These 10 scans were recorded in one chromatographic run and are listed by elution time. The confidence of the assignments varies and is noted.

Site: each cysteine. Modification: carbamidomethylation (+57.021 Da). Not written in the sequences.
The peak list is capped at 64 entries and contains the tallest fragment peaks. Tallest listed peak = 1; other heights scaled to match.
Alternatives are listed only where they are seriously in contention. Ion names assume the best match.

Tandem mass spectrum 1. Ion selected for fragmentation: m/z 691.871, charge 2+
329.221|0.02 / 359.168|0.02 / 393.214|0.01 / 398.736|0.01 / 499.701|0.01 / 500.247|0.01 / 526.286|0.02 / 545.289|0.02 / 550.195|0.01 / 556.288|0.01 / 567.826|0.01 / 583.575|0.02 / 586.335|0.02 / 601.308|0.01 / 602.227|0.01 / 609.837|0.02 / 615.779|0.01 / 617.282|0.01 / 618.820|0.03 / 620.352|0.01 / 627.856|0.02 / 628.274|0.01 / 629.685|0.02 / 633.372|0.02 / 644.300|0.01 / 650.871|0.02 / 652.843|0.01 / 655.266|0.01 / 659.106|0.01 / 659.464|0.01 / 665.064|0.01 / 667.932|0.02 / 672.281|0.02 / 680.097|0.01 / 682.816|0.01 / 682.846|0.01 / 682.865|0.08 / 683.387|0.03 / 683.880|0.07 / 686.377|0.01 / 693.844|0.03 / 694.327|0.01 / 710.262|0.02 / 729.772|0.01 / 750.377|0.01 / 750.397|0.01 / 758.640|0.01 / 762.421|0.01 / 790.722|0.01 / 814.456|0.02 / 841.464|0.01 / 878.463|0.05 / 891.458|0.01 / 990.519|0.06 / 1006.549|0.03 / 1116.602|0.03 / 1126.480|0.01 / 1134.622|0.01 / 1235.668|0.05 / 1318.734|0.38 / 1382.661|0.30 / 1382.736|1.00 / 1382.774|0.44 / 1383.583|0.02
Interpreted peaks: {"393.214": "y3 +VM[Oxidation]K", "750.377": "y6 +EEV", "878.463": "y7 +K", "1006.549": "y8 +K", "1134.622": "y9 +Q", "1235.668": "y10 +T", "633.372": "b5", "762.421": "b6 +E", "891.458": "b7 +E", "990.519": "b8 +V", "618.820": "b10++ +VM[Oxidation]", "329.221": "y3-CH4SO", "686.377": "y6-CH4SO", "1116.602": "y9-H2O", "359.168": "b3-H2O", "682.865": "precursor-H2O++", "1382.736": "precursor"}
Interpretation: FTQKKEEVVM[Oxidation]K (prob. 90%)
Taxon: Chryseobacterium nematophagum

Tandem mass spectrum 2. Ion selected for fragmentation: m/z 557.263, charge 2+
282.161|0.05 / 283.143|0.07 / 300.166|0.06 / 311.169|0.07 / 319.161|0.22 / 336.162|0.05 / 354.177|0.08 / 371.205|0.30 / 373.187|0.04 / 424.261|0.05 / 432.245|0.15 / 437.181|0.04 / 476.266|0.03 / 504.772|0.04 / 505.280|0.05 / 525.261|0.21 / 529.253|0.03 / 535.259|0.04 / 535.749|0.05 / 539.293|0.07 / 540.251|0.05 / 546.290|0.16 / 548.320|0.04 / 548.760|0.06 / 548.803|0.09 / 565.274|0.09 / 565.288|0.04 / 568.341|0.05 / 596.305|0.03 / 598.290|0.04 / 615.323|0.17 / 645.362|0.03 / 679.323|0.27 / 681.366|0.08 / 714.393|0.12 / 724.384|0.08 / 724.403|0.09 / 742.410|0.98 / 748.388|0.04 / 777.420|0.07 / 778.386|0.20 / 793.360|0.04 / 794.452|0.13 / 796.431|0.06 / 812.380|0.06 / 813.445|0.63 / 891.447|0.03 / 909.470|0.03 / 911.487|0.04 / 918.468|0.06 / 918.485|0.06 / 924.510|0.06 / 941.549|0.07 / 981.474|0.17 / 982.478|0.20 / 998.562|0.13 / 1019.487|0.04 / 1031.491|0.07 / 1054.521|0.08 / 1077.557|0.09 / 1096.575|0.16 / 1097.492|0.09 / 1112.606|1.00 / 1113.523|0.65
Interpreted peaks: {"437.181": "y3 +M[Oxidation]DR", "565.274": "y4 +K", "283.143": "y4++", "679.323": "y5 +N", "778.386": "y6 +V", "982.478": "y8 +GF", "615.323": "y5-CH4SO", "714.393": "y6-CH4SO", "918.485": "y8-CH4SO", "525.261": "precursor-CH4SO++", "548.760": "precursor-NH3++", "1113.523": "precursor"}
Interpretation: MGFVNKM[Oxidation]DR (prob. 90%)
Taxon: Chryseobacterium nematophagum

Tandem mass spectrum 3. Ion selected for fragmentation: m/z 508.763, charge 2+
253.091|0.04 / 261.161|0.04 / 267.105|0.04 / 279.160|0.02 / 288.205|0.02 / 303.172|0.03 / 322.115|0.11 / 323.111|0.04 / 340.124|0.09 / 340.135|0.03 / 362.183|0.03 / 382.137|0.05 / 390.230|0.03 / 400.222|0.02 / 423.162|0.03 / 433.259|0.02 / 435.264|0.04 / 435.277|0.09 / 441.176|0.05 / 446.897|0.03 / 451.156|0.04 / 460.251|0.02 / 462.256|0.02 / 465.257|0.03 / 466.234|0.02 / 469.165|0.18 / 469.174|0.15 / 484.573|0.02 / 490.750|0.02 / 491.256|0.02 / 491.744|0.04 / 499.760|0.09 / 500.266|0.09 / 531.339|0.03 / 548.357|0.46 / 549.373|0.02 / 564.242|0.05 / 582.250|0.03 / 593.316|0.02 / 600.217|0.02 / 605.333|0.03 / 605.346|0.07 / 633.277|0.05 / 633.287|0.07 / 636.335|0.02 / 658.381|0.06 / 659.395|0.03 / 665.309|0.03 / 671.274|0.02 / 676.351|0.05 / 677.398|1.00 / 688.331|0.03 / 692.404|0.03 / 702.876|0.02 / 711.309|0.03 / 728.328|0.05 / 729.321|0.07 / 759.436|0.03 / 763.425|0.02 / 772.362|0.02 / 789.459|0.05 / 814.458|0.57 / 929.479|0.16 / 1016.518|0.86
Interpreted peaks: {"677.398": "y5", "814.458": "y6 +H", "929.479": "y7 +D", "340.124": "b3 +SDH", "400.222": "y3-NH3", "659.395": "y5-H2O", "322.115": "b3-H2O", "499.760": "precursor-H2O++", "1016.518": "precursor", "500.266": "precursor-H2O++ iso1"}
Interpretation: SDHIFIER (prob. 65%); else SDHIFEIR (prob. 10%)

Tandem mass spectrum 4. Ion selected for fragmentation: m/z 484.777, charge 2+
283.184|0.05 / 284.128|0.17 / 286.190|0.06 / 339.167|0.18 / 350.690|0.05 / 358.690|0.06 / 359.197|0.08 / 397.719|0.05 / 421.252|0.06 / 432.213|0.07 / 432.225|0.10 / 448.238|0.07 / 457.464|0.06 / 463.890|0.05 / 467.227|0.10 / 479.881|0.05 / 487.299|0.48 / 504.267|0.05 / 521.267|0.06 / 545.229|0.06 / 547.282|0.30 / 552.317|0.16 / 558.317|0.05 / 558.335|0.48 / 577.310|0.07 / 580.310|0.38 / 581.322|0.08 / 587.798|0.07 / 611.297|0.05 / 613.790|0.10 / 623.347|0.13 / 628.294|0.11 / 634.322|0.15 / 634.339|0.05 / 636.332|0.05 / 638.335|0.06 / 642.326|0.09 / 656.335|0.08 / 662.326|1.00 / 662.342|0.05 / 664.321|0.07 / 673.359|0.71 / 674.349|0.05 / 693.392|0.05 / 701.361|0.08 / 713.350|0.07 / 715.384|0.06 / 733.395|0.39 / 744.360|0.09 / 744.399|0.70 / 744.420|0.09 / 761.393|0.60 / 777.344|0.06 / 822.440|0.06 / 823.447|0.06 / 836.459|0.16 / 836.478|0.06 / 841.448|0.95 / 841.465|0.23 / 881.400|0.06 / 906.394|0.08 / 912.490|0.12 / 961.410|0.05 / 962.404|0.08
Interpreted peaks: {"744.420": "y6", "339.167": "b3 +[Gln->pyro-Glu]-QIN", "467.227": "b4 +Q", "580.310": "b5 +L", "693.392": "b6 +I", "822.440": "b7 +E", "552.317": "a5", "823.447": "b7 iso1"}
Interpretation: [Gln->pyro-Glu]-QINQLIEK (prob. 90%)
Taxon: Chryseobacterium nematophagum
Probable co-eluting peptide: VRYENVFNAPADAPSKR (4+, m/z 484.25): y4 487.299, y5 558.335, b5 662.326, y6 673.359, y7 744.399, b6 761.393, y8 841.448, y9 912.490

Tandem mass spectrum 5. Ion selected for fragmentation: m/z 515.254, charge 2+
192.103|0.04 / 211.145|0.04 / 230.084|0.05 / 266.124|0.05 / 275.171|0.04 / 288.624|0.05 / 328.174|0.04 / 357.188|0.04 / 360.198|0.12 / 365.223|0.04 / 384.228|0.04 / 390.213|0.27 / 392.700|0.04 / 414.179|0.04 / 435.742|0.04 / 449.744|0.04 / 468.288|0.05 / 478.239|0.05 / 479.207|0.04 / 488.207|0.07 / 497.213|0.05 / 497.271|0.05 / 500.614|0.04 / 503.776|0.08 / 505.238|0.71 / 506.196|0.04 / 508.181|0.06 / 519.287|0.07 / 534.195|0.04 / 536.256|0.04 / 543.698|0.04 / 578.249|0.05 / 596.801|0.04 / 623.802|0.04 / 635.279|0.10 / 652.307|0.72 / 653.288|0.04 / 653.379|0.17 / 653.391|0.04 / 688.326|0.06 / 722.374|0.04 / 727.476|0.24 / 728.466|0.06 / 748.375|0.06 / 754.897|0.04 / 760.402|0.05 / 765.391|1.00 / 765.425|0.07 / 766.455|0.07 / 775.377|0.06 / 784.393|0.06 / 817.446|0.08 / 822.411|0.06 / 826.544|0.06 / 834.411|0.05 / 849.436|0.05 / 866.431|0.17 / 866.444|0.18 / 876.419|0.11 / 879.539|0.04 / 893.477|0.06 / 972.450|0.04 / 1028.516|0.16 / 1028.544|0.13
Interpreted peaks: {"390.213": "y4", "505.238": "y5 +D", "652.307": "y6 +F", "765.391": "y7 +L", "866.431": "y8 +T", "488.207": "y5-NH3", "635.279": "y6-NH3"}
Interpretation: YTLFDASGR (prob. 99%)

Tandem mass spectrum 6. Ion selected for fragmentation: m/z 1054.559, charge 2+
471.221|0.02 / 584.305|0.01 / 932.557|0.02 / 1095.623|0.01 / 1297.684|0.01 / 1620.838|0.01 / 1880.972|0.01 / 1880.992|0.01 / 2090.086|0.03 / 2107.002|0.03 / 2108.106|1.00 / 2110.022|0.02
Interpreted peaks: {"932.557": "y8", "1095.623": "y9 +Y", "1297.684": "y11 +SD", "1880.972": "y16", "471.221": "b4", "584.305": "b5 +I", "2108.106": "precursor"}
Interpretation: NINEINISDYPKGNYILK (prob. 90%)
Taxon: Chryseobacterium nematophagum

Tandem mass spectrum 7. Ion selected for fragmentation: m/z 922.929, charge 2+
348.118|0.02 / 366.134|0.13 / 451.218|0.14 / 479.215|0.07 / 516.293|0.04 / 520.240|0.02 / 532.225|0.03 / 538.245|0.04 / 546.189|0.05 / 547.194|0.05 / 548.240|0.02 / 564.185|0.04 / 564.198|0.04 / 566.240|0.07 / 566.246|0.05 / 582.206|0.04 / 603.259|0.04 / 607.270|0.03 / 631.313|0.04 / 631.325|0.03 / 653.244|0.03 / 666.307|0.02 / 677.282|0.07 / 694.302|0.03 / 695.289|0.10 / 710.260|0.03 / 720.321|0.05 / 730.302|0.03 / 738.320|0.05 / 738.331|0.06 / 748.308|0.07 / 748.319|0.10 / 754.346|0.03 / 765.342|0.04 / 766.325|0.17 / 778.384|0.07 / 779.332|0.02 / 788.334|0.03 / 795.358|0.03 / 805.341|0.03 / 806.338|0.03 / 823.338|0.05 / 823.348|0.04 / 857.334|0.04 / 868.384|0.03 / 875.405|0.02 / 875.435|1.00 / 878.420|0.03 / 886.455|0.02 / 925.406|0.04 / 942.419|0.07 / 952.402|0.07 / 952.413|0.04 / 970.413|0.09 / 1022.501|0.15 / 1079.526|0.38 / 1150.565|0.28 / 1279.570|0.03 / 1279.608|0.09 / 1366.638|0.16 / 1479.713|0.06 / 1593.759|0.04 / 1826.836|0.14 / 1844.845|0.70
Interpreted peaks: {"516.293": "y4", "631.313": "y5 +D", "778.384": "y6 +F", "875.435": "y7 +P", "1022.501": "y8 +F", "1079.526": "y9 +G", "1150.565": "y10 +A", "1279.608": "y11 +E", "1366.638": "y12 +S", "1479.713": "y13 +I", "1593.759": "y14 +N", "694.302": "b6", "765.342": "b7 +A", "348.118": "b3-NH3", "548.240": "b5-NH3", "677.282": "b6-NH3", "748.319": "b7-NH3", "805.341": "b8-NH3", "952.402": "b9-NH3", "666.307": "a6", "806.338": "b8-NH3 iso1"}
Interpretation: YSNISEAGFPFDNNIR with an M+1 precursor (prob. 90%)

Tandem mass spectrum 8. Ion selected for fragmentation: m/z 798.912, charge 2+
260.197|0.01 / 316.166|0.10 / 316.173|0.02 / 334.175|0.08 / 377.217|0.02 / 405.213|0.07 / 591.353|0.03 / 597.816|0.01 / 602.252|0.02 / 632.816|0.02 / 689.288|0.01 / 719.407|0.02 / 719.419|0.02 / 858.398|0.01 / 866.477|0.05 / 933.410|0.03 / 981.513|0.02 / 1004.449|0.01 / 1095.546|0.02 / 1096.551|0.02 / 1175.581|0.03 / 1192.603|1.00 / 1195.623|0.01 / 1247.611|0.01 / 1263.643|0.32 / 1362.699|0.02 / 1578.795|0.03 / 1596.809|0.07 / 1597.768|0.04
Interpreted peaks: {"260.197": "y2 +IK", "591.353": "y5 +SMI", "719.407": "y6 +Q", "866.477": "y7 +F", "981.513": "y8 +D", "1095.546": "y9 +N", "1192.603": "y10 +P", "1263.643": "y11 +A", "1362.699": "y12 +V", "334.175": "b3 +FSV", "405.213": "b4 +A", "1175.581": "y10-NH3", "316.166": "b3-H2O", "377.217": "a4", "1596.809": "precursor", "602.252": "internal PNDFQ", "689.288": "internal PNDFQS", "1096.551": "y9 iso1"}
Interpretation: FSVAPNDFQSMIIK (prob. 99%)

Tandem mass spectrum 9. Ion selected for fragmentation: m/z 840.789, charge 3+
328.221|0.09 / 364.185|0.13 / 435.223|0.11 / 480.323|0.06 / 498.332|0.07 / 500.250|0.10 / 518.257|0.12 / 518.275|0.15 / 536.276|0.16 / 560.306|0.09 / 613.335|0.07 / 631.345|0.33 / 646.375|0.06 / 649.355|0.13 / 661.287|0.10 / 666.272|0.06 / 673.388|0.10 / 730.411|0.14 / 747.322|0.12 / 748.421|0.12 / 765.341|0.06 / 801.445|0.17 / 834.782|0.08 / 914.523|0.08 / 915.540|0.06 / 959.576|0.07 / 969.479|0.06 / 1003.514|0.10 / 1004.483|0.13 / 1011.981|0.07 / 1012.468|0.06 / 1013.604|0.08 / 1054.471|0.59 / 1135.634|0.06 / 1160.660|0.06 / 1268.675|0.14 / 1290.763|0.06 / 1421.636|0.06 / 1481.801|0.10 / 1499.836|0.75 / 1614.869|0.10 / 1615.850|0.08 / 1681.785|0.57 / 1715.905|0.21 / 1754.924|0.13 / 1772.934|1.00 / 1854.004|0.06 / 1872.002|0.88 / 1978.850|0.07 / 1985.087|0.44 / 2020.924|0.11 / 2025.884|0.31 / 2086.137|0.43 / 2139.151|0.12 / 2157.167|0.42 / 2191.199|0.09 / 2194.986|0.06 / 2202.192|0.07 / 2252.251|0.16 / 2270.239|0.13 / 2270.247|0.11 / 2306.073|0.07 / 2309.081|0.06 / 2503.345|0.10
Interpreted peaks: {"518.275": "y4", "646.375": "y5 +K", "959.576": "y8 +SLL", "1499.836": "y13", "1614.869": "y14 +D", "1715.905": "y15 +T", "1772.934": "y16 +G", "1872.002": "y17 +V", "1985.087": "y18 +L", "2086.137": "y19 +T", "2157.167": "y20 +A", "2270.247": "y21 +I", "1135.634": "y21++", "364.185": "b3 +SYI", "435.223": "b4 +A", "536.276": "b5 +T", "649.355": "b6 +L", "748.421": "b7 +V", "1481.801": "y13-H2O", "1754.924": "y16-H2O", "1854.004": "y17-H2O", "2139.151": "y20-H2O", "2252.251": "y21-H2O", "518.257": "b5-H2O", "631.345": "b6-H2O", "730.411": "b7-H2O", "1003.514": "b10-H2O", "834.782": "precursor-H2O+++"}
Interpretation: SYIATLVGTDPNTDISLLKIEEK (prob. 99%)

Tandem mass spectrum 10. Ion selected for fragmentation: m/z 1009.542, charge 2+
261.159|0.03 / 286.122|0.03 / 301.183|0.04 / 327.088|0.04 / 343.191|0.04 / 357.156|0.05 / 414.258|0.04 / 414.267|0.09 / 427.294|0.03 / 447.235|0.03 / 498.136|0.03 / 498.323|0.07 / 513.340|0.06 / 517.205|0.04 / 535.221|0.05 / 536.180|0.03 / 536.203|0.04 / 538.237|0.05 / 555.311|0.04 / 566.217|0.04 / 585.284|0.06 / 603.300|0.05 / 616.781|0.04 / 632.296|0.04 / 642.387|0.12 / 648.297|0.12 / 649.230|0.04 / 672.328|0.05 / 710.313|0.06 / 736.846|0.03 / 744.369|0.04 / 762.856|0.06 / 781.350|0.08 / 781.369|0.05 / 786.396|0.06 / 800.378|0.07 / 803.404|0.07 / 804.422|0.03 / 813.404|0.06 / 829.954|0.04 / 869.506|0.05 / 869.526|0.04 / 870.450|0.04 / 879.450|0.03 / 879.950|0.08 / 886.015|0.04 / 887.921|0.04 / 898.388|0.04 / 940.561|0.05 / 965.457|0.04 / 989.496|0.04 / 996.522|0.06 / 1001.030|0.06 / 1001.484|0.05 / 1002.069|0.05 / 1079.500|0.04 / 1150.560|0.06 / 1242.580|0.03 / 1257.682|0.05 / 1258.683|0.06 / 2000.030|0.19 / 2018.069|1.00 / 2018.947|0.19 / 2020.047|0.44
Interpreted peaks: {"301.183": "y3 +PGK", "414.267": "y4 +I", "513.340": "y5 +V", "642.387": "y6 +E", "869.506": "y8 +NI", "940.561": "y9 +A", "1257.682": "y12 +GM[Oxidation]L", "879.450": "y17++", "261.159": "b2 +IF", "648.297": "b6", "965.457": "b9 +LGM[Oxidation]", "870.450": "y17-H2O++", "744.369": "b7-NH3", "800.378": "b8-H2O", "1001.030": "precursor-NH3++", "2018.069": "precursor", "1258.683": "y12 iso1"}
Interpretation: IFTGNDLGM[Oxidation]LANIEVIPGK (prob. 50%); else IFTGNDLGM[Oxidation]LANIEVLPGK (prob. 50%)

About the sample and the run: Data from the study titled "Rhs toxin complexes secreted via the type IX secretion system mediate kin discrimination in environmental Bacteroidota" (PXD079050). The sample was sourced from Chryseobacterium nematophagum. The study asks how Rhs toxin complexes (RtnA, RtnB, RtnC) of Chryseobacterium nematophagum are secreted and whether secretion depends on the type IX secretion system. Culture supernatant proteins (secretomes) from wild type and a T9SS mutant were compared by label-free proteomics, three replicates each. Overnight culture supernatants were filtered and proteins precipitated with TCA, then digested with trypsin by FASP. Peptides were run by nanoLC on a C18 Aurora column coupled to a timsTOF HT in DDA-PASEF mode. Sample details: material: culture supernatant (secreted proteins); genotype: wild type; time: overnight culture; extract: TCA precipitation. The peptides come from proteins digested with trypsin. The mass spectrometer used for acquisition was timsTOF HT.